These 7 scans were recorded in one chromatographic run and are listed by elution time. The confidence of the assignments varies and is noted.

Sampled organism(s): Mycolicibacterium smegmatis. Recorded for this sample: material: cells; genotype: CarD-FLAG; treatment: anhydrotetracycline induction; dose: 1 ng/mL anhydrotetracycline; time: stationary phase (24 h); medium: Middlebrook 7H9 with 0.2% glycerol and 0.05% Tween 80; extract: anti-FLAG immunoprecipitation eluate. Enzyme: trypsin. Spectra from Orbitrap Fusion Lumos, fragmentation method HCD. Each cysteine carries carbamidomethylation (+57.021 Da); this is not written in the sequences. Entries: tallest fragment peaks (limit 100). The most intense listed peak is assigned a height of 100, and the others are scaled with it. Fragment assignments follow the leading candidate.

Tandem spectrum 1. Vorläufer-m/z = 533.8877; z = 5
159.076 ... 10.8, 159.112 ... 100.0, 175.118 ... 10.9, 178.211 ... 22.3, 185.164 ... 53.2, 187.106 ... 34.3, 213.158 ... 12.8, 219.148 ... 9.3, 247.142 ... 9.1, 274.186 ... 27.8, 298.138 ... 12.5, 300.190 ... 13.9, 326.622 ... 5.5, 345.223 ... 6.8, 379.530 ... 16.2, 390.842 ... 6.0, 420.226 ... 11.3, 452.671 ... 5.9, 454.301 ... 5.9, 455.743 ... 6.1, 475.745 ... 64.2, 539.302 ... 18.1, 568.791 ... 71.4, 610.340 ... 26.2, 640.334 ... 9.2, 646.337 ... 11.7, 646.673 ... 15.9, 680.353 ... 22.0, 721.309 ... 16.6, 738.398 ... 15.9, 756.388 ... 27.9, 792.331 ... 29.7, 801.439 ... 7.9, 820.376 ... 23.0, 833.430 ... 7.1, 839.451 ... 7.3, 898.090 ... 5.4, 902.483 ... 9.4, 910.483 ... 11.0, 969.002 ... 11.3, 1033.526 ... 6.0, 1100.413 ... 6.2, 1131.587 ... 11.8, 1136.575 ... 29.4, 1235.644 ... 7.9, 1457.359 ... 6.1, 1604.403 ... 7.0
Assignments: {"y1 +R": 175.12, "y2 +V": 274.19, "y3 +A": 345.22, "y5 +GH": 539.30, "y6 +A": 610.34, "y7 +Q": 738.40, "y8 +T": 839.45, "y8 2+": 420.23, "y9 +A": 910.48, "y9 2+": 455.74, "y11 +PE": 1136.58, "y11 2+": 568.79, "y11 3+": 379.53, "y12 +V": 1235.64, "y16 2+": 833.43, "y19 2+ +GTL": 969.00, "y19 3+": 646.34, "y23 3+": 756.39, "b2 +SV": 187.11, "b3 +L": 300.19, "a2": 159.11, "int(TG)": 159.08, "int(VL-CO)": 185.16, "int(VL)": 213.16, "int(PEA)": 298.14, "y19 3+ 13C": 646.67}
Candidate peptides:
1. SVLVTGATGTLGHHVVPEATQAGHAVR (near certain, 99%)
Elemental formula: C115H189N37O36
Calculated monoisotopic mass: 2664.4096 Da
Matched intensity: 67%
Residues the ladder does not order: S1-V2, T5-T8, G9-L11, G12-V15, P17-E18, G23-H24

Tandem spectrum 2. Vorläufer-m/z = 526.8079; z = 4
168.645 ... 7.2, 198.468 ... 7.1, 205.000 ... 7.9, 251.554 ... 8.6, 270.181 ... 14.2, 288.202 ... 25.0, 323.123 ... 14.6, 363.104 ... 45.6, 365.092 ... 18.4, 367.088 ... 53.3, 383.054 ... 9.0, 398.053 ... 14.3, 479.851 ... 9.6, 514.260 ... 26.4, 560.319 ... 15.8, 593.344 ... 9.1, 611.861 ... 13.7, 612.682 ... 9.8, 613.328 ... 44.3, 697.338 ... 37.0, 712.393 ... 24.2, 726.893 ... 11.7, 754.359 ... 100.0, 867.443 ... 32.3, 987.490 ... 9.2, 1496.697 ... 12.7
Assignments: {"y2 +IR": 288.20, "y10 2+": 611.86, "y12 2+ +DD": 726.89, "y14 3+ +LI": 560.32, "y15 3+ +V": 593.34, "b3 +GVL": 270.18, "y5-H2O": 613.33}
Candidate peptides:
1. GVLGVLIDDPKPIRLDDIR (very likely, 90%)
Elemental formula: C94H162N26O28
Calculated monoisotopic mass: 2103.2052 Da
Matched intensity: 23%
Residues the ladder does not order: G1-L3, P10-D17, I18-R19
Looks chimeric with: SGAQVAVVIGGGNFFR (3+, m/z 526.95): b6 514.26, y6 697.34, b8 712.39, y7 754.36, y8 867.44

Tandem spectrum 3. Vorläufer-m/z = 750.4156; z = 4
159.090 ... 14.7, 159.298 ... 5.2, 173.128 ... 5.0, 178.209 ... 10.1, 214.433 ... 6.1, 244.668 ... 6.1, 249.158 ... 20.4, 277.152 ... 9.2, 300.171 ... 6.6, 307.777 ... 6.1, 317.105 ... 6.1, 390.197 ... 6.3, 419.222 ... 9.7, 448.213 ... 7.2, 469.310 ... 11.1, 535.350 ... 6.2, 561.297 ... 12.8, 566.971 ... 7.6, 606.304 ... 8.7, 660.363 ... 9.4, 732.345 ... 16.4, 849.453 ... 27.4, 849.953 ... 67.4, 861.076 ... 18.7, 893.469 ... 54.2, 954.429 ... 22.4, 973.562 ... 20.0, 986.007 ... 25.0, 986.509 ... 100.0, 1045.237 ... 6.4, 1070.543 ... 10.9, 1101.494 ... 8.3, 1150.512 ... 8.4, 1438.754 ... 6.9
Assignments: {"y4": 448.21, "y5 +L": 561.30, "y6 +V": 660.36, "y9 +SII": 973.56, "b4": 469.31, "immonium W": 159.09}
Candidate peptides:
1. KINIKPQVDQWIFDDGKSIIVLSEGR (toss-up, 60%)
Looks chimeric with: SAYPGQITSNMFCAGYLEGGK (3+, m/z 751.01): y4 390.20, y9 954.43, y10 1101.49, b11 1150.51

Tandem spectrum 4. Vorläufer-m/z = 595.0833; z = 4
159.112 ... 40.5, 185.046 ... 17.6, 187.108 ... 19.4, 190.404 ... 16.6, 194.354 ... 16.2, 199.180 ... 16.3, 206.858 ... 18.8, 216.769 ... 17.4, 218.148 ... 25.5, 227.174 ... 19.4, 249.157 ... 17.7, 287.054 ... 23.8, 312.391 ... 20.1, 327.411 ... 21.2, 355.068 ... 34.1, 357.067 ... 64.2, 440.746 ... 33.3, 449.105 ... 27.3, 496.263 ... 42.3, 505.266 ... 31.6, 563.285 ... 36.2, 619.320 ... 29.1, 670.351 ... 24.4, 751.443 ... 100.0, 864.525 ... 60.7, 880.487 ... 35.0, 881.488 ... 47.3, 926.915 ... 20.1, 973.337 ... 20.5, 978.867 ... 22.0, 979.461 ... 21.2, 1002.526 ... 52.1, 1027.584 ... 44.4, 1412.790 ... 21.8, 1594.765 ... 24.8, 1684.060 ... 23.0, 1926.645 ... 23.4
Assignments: {"y2 +AK": 218.15, "y6": 670.35, "y8 +PL": 880.49, "y8 2+": 440.75, "y9 2+ +E": 505.27, "y11 2+ +LD": 619.32, "b7": 751.44, "b8 +I": 864.53, "b9 +Y": 1027.58, "y9-H2O 2+": 496.26}
Candidate peptides:
1. VLVRPADIYLLDEPLSHLDAK (very likely, 90%)
Elemental formula: C109H177N27O32
Calculated monoisotopic mass: 2376.3053 Da
Matched intensity: 38%
Residues the ladder does not order: V1-D7, L11-D12, P14-L15, S16-D19, A20-K21

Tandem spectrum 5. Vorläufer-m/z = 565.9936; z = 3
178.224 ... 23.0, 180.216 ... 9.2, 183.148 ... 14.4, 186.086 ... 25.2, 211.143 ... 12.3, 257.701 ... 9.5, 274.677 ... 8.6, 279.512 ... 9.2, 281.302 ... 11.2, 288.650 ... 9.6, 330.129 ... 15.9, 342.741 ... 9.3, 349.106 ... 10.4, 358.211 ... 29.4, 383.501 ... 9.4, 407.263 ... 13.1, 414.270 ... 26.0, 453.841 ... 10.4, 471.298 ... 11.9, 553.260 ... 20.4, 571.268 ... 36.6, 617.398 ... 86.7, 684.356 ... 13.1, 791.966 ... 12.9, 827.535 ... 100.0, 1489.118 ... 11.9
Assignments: {"y3 +FIK": 407.26, "y5 +PL": 617.40, "y7 +PL": 827.54, "y7 2+": 414.27, "b5": 571.27, "b6 +L": 684.36, "b5-H2O": 553.26, "int(PL-CO)": 183.15, "int(GQ)": 186.09, "int(PL)": 211.14, "int(AEE)": 330.13, "int(PLF)": 358.21}
Candidate peptides:
1. QIAEELGQPLPLFIK (very likely, 90%)
Elemental formula: C80H130N18O22
Calculated monoisotopic mass: 1694.9607 Da
Matched intensity: 72%
Residues the ladder does not order: Q1-E5, G7-Q8, P9-L10, P11-L12, F13-K15

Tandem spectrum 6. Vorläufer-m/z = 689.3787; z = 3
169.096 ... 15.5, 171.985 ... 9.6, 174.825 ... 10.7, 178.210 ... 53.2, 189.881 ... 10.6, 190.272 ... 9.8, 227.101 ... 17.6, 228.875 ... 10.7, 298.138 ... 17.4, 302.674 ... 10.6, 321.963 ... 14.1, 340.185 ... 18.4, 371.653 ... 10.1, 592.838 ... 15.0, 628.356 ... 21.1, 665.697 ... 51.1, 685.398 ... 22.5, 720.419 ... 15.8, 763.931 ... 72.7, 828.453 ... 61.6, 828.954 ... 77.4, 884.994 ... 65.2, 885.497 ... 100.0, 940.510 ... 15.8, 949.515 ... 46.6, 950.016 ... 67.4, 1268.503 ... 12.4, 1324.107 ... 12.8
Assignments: {"y10 2+": 592.84, "y11 2+ +A": 628.36, "y13 2+ +AL": 720.42, "y14 2+ +S": 763.93, "y15 2+ +E": 828.45, "y16 2+ +L": 884.99, "y17 2+ +E": 949.52, "y18 3+ +P": 665.70, "b2 +AP": 169.10, "b3 +E": 298.14, "y17-H2O 2+": 940.51, "int(PE)": 227.10, "int(PEL)": 340.19, "y15 2+ 13C": 828.95, "y16 2+ 13C": 885.50, "y17 2+ 13C": 950.02}
Candidate peptides:
1. APELESALALADRLQELAR (very likely, 90%)
Elemental formula: C89H152N26O30
Calculated monoisotopic mass: 2065.1168 Da
Matched intensity: 78%
Residues the ladder does not order: A7-L8, L10-R19

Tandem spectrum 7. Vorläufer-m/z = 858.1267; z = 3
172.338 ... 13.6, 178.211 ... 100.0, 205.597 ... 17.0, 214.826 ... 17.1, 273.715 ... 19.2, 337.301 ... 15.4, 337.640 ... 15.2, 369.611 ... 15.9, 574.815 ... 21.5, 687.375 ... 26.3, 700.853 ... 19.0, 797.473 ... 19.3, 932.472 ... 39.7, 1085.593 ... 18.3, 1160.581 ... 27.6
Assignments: {"y6": 687.38, "y9 +SSA": 932.47, "y11 +DI": 1160.58, "b8": 797.47}
Candidate peptides:
1. VPTIVTSVPNSAFVDISSAVAENVR (toss-up, 60%)